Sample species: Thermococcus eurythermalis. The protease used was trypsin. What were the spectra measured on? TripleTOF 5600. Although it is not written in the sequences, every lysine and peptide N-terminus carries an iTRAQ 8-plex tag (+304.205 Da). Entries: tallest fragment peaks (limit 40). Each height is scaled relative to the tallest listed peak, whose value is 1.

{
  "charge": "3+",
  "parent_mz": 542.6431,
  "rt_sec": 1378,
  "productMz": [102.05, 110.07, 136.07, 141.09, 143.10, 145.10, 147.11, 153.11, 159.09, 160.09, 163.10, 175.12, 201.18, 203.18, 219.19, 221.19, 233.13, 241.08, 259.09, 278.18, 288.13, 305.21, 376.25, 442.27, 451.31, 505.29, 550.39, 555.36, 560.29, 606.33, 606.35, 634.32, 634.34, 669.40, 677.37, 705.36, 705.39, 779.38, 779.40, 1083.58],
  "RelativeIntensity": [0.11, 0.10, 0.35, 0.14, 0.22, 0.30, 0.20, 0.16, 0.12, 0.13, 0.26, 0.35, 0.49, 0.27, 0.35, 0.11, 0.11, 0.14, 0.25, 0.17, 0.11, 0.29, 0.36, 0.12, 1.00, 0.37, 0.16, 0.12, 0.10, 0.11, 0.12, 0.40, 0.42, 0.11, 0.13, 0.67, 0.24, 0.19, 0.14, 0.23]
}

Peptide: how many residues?
9 residues in total.

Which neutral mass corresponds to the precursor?
1624.907 Da, where the mass equals 3 times (m/z − 1.00728).

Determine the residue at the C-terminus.
Lysine [K].

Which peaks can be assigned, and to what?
{"y1 +K": 451.31, "y2 +V": 550.39, "b1 +A": 376.25, "b2 +E": 505.29, "b3 +E": 634.34, "b4 +A": 705.36, "a3": 606.35, "a4": 677.37, "intact tag": 305.21}

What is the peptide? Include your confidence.
1. AEEAIEEVK - 99%

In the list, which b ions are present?
b1, b2, b3 and b4.

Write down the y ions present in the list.
y1 and y2.

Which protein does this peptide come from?
Alanine--tRNA ligase (alaS, A0A097QSB4), residues 901 to 909.